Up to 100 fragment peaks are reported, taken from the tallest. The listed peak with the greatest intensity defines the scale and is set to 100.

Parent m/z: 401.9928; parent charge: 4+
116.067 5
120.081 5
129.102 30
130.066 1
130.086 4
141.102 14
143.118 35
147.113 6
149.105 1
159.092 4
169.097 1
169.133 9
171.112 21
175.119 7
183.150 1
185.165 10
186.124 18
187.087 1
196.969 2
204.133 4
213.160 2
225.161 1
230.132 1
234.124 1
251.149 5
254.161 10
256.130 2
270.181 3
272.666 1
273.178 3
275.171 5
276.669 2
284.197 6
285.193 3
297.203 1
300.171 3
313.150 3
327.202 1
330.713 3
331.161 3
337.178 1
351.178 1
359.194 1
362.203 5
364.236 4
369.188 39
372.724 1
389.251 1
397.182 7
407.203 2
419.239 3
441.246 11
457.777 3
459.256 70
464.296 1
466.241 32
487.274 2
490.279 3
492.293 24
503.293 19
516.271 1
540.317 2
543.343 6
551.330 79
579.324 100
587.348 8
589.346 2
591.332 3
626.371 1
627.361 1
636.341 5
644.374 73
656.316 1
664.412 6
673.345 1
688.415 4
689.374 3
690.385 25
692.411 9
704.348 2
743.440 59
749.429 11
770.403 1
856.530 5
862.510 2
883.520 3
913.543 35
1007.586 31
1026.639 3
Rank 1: PRDPLIGLVGKPSAGK
Assignment confidence: 99%
Molecular formula: C72H125N21O20
Monoisotopic mass: 1603.9410 Da
Error: +0.7 ppm
Share of listed intensity explained: 75%
Bonds covered: 14 of 15
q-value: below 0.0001
Protein: OBG-type G domain-containing protein (SMACR_06550, A0A8S8ZW52)
Precursor neutral mass: 1603.942 Da
Residues the ladder does not order: P1-R2
Fragment annotation: [(129.102, "y1-H2O"), (130.086, "y1-NH3"), (143.118, "int(IG-CO)"), (147.113, "y1"), (171.112, "int(IG)"), (185.165, "int(LV-CO)"), (186.124, "y2-H2O"), (204.133, "y2"), (213.160, "int(LV)"), (230.132, "y5++"), (254.161, "b2"), (256.130, "int(PSA)"), (270.181, "int(GLV)"), (275.171, "y3"), (284.197, "int(LIG)"), (285.193, "int(VGK)"), (313.150, "int(PSAG)"), (327.202, "int(GLVG)"), (351.178, "b3-H2O"), (362.203, "y4"), (369.188, "b3"), (441.246, "y5-H2O"), (459.256, "y5"), (466.241, "b4"), (551.330, "a5"), (579.324, "b5"), (587.348, "y6"), (644.374, "y7"), (664.412, "a6"), (692.411, "b6"), (743.440, "y8"), (749.429, "b7"), (856.530, "y9"), (862.510, "b8"), (913.543, "y10"), (1026.639, "y11")]

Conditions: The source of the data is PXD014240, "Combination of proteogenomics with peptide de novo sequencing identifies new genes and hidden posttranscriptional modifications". Sample: Sordaria macrospora. Conditions of this sample: strain: R19027 (wild type); genotype: wild type; genome: PRJNA391581; material: mycelium; time: 7 days; medium: BMM liquid medium; method: trypsin digestion, pH 8. Cleaved with trypsin.